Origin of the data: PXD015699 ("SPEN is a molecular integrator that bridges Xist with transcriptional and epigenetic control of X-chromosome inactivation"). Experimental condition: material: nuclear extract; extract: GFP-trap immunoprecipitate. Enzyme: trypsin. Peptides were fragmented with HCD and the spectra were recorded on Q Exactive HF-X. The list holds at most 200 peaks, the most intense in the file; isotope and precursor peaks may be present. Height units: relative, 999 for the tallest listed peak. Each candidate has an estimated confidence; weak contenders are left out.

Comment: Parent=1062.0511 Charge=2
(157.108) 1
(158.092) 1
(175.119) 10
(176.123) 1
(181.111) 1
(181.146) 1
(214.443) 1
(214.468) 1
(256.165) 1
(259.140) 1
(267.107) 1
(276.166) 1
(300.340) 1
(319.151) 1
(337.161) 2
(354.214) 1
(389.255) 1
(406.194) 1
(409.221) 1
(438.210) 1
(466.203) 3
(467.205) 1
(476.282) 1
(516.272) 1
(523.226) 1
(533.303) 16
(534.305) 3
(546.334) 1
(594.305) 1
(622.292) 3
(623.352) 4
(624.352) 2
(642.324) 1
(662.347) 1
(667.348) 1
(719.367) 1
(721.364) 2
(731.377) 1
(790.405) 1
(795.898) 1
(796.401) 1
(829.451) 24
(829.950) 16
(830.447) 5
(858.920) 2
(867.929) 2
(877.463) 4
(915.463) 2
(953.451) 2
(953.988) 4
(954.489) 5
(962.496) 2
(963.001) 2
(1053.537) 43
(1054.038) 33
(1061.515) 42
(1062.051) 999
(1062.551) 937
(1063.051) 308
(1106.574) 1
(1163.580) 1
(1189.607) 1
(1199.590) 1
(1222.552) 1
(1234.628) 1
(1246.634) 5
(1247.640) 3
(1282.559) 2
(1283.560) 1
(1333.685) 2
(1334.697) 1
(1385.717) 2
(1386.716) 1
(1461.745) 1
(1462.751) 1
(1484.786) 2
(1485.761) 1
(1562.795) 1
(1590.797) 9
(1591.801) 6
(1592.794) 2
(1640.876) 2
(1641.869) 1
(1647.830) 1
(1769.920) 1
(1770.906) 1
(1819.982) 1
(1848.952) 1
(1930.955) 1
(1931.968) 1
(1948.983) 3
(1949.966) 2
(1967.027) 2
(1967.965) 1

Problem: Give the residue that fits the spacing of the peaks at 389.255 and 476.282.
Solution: The match is serine (S): gap 87.027, residue mass 87.032.

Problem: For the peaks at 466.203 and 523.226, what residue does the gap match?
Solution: A gap of 57.023 fits glycine (G), residue mass 57.021.

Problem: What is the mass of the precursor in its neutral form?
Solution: Taking the proton mass 1.00728 off the m/z and then multiplying by 2 gives 2122.088 Da.

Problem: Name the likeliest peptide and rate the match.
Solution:
* AQHEGVVRGTAGAVQEGSITR (0.99)

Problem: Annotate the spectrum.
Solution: y1-H2O+ = 157.108, y1-NH3+ = 158.092, y1+ = 175.119, y1+ iso1 = 176.123, int(GVV) = 256.165, y2-NH3+ = 259.140, int(HE) = 267.107, y2+ = 276.166, b3-H2O+ = 319.151, b3+ = 337.161, y3+ = 389.255, a4+ = 438.210, b4+ = 466.203, b4+ iso1 = 467.205, y4+ = 476.282, y5-NH3+ = 516.272, b5+ = 523.226, y5+ = 533.303, y5+ iso1 = 534.305, b6+ = 622.292, y6+ = 662.347, b14++ = 667.348, b7+ = 721.364, b15++ = 731.377, y7+ = 790.405, b16++ = 795.898, b16++ iso1 = 796.401, y17++ = 829.451, y17++ iso1 = 829.950, y17++ iso2 = 830.447, b18-H2O++ = 858.920, b18++ = 867.929, b8+ = 877.463, b19-H2O++ = 915.463, y19-NH3++ = 953.988, y19-NH3++ iso1 = 954.489, y19++ = 962.496, y19++ iso1 = 963.001, precursor-NH3++ = 1053.537, precursor-NH3++ iso1 = 1054.038, precursor++ = 1062.051, precursor++ iso1 = 1062.551, precursor++ iso2 = 1063.051, b11+ = 1106.574, b12+ = 1163.580, y12+ = 1189.607, b13+ = 1234.628, y13+ = 1246.634, y13+ iso1 = 1247.640, b14+ = 1333.685, b14+ iso1 = 1334.697, y14-NH3+ = 1385.717, y14-NH3+ iso1 = 1386.716, b15+ = 1461.745, b15+ iso1 = 1462.751, y15-NH3+ = 1484.786, a16+ = 1562.795, b16+ = 1590.797, b16+ iso1 = 1591.801, b16+ iso2 = 1592.794, y17-NH3+ = 1640.876, y17-NH3+ iso1 = 1641.869, b17+ = 1647.830, y18-NH3+ = 1769.920, b20-H2O+ = 1930.955, b20-H2O+ iso1 = 1931.968, b20+ = 1948.983

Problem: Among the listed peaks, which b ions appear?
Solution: b3, b4, b5, b6, b7, b8, b11, b12, b13, b14, b15, b16, b17, b18 and b20.

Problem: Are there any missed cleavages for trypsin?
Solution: Uncut after R8; total 1.